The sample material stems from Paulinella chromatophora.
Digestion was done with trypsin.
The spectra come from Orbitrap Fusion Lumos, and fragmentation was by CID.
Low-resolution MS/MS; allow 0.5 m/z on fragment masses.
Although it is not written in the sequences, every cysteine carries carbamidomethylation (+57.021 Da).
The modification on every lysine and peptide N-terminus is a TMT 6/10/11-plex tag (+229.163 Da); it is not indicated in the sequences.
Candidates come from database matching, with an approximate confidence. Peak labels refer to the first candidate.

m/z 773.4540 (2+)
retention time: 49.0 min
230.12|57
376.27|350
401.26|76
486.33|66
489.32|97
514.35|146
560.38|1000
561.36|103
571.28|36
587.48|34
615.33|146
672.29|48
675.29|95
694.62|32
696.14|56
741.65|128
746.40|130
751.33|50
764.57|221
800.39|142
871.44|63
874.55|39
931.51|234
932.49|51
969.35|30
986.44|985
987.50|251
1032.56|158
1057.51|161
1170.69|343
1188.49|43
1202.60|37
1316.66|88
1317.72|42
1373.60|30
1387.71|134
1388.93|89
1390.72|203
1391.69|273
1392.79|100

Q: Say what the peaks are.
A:
y1 +K: 376.27
y2 +I: 489.32
y3 +A: 560.38
y4 +D: 675.29
y5 +A: 746.40
y6 +Q: 874.55
y7 +G: 931.51
y8 +T: 1032.56
y10 +GL: 1202.60
b3 +GGG: 401.26
b4 +L: 514.35
b5 +T: 615.33
b6 +G: 672.29
b7 +Q: 800.39
b8 +A: 871.44
b9 +D: 986.44
b10 +A: 1057.51
b11 +I: 1170.69
b9-NH3: 969.35
a4: 486.33
a5: 587.48
p-H2O^2: 764.57
y3 iso1: 561.36
y7 iso1: 932.49
b9 iso1: 987.50

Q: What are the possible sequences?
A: GGGLTGQADAIK
P(correct): 0.99
Other contenders: none close

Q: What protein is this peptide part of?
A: 30S ribosomal protein S9 (rps9, B1X4Y1), residues 74 to 85; number of other genes with the same peptide: 1.

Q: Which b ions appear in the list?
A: b3, b4, b5, b6, b7, b8, b9, b10 and b11.

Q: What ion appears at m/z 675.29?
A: The ion observed at m/z 675.29 is y4. It represents the last 4 residues (DAIK), charge 1+.